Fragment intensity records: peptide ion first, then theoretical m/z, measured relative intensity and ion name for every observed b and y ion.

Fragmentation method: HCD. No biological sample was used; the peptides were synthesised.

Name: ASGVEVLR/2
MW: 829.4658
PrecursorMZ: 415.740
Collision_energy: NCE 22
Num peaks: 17
159.08 38 b2
175.12 6 y1
216.10 8 b3
258.66 1 y4++
288.20 7 y2
308.19 7 y5++
315.17 13 b4
336.71 5 y6++
380.22 25 y7++
387.27 17 y3
444.21 2 b5
516.31 92 y4
543.28 1 b6
615.38 14 y5
656.36 1 b7
672.40 100 y6
759.44 20 y7

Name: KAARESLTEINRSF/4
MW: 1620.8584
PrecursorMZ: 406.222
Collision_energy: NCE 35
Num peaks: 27
166.09 12 y1
200.14 1 b2
253.12 4 y2
278.66 1 b5++
318.68 2 y5++
322.18 16 b6++
367.21 1 b10+++
378.72 19 b7++
405.22 1 b11+++
409.22 14 y3
427.28 2 b4
429.25 17 b8++
457.26 1 b12+++
486.27 1 b13+++
493.77 16 b9++
523.26 100 y4
550.31 1 b10++
556.32 1 b5
607.33 1 b11++
636.35 18 y5
643.35 4 b6
685.38 2 b12++
747.39 6 y13++
756.44 5 b7
765.39 2 y6
857.48 3 b8
986.53 1 b9

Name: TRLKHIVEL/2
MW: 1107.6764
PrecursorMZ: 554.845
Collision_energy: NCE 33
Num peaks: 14
132.10 13 y1
261.14 9 y2
318.70 22 b5++
360.21 7 y3
371.24 7 b3
375.24 69 b6++
424.78 100 b7++
426.27 10 y7++
489.30 75 b8++
499.34 34 b4
610.36 13 y5
636.39 50 b5
749.48 54 b6
848.55 27 b7

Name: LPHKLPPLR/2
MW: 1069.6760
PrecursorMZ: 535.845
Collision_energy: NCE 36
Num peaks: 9
175.12 68 y1
348.20 23 b3
430.78 76 y7++
476.30 24 b4
479.30 22 y8++
482.31 100 y4
595.39 88 y5
723.49 78 y6
860.55 58 y7

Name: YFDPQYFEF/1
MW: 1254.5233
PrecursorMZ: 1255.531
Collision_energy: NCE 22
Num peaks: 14
295.13 1 y2
311.14 1 b2
426.17 5 b3
442.20 1 y3
523.22 1 b4
605.26 3 y4
651.28 39 b5
733.32 3 y5
814.34 98 b6
830.37 100 y6
945.40 26 y7
961.41 98 b7
1090.45 80 b8
1092.47 1 y8

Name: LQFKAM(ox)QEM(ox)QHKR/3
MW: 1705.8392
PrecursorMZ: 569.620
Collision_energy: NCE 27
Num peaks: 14
175.12 9 y1
242.15 38 b2
303.21 2 y2
358.19 4 y5++
389.22 4 b3
440.27 3 y3
568.33 3 y4
595.77 12 y9++
659.82 23 y10++
715.37 3 y5
733.36 100 y11++
735.39 2 b6
766.87 6 b12++
797.38 9 y12++

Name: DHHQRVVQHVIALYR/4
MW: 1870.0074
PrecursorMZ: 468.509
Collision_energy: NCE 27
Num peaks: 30
175.12 17 y1
253.09 22 b2
261.66 1 y4++
318.20 6 y5++
337.66 1 b5++
338.18 6 y2
367.73 3 y6++
379.86 32 b9+++
387.19 3 b6++
390.15 3 b3
412.88 29 b10+++
436.73 5 b7++
450.58 10 b11+++
451.27 21 y3
474.26 6 b12+++
494.63 8 y12+++
500.29 2 y8++
500.76 41 b8++
522.30 93 y4
540.31 42 y13+++
549.82 1 y9++
569.29 96 b9++
586.00 1 y14+++
618.82 19 b10++
635.39 100 y5
675.36 2 b11++
710.88 2 b12++
734.46 7 y6
872.45 2 b7
1000.51 12 b8

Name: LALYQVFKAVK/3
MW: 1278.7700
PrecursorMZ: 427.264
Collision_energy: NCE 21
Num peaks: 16
147.11 3 y1
185.13 23 b2
246.18 1 y2
298.21 2 b3
317.22 1 y3
410.26 5 y7++
445.31 1 y4
461.28 1 b4
491.79 24 y8++
548.33 100 y9++
583.85 73 y10++
589.33 1 b5
592.38 4 y5
691.45 5 y6
819.51 6 y7
982.57 2 y8

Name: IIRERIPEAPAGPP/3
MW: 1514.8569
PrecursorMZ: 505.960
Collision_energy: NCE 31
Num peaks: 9
116.07 5 y1
213.12 14 y2
270.14 2 y3
504.30 4 b8++
539.82 10 b9++
588.35 2 b10++
623.87 9 b11++
652.38 100 b12++
700.90 1 b13++

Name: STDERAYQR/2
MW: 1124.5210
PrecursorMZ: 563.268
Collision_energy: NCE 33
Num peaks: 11
175.12 21 y1
189.09 5 b2
303.18 5 y2
347.19 14 y5++
411.71 100 y6++
466.24 6 y3
469.23 3 y7++
537.28 15 y4
589.26 3 b5
823.36 9 b7
951.42 12 b8

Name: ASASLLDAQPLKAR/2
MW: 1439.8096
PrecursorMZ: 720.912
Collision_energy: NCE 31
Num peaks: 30
159.08 11 b2
175.12 27 y1
230.11 5 b3
246.16 17 y2
317.15 19 b4
374.25 8 y3
392.25 3 y7++
430.23 16 b5
449.76 5 y8++
487.34 3 y4
506.30 14 y9++
543.31 7 b6
562.84 14 y10++
584.39 75 y5
598.34 20 b12++
606.36 21 y11++
641.88 16 y12++
658.34 7 b7
685.39 7 y13++
729.38 5 b8
783.48 61 y7
857.44 3 b9
898.51 100 y8
1011.59 83 y9
1067.57 2 b11
1124.68 19 y10
1195.67 3 b12
1211.71 13 y11
1266.71 2 b13
1282.75 3 y12

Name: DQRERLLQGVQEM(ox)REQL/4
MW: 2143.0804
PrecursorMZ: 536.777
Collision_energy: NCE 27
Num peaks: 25
132.10 21 y1
229.12 3 b5+++
244.09 1 b2
260.16 1 y2
346.67 1 y5++
347.19 3 b8+++
366.20 7 b9+++
399.22 2 b10+++
411.19 1 y6++
456.26 4 b7++
475.22 2 y7++
520.29 12 b8++
545.30 7 y4
548.80 100 b9++
585.97 5 b14+++
598.33 76 b10++
628.98 20 b15+++
634.34 2 y15+++
662.36 23 b11++
671.67 50 b16+++
685.34 2 b5
692.34 7 y5
726.88 5 b12++
821.38 10 y6
949.44 5 y7

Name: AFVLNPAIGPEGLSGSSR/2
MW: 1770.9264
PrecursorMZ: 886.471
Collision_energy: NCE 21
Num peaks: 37
175.12 2 y1
219.11 10 b2
262.15 2 y2
318.18 35 b3
349.18 1 y3
406.20 5 y4
431.27 18 b4
493.24 8 y5
530.28 1 y11++
545.31 46 b5
606.32 1 y6
614.32 24 y13++
642.36 4 b6
663.34 4 y7
671.34 17 y14++
713.40 11 b7
727.88 14 y15++
777.42 7 y16++
792.38 1 y8
826.48 37 b8
850.95 1 y17++
883.50 12 b9
889.44 27 y9
946.46 100 y10
1059.54 15 y11
1109.60 1 b11
1130.58 6 y12
1166.62 1 b12
1227.63 98 y13
1279.70 2 b13
1341.68 21 y14
1366.74 1 b14
1423.76 1 b15
1454.76 5 y15
1510.79 1 b16
1553.83 1 y16
1597.82 1 b17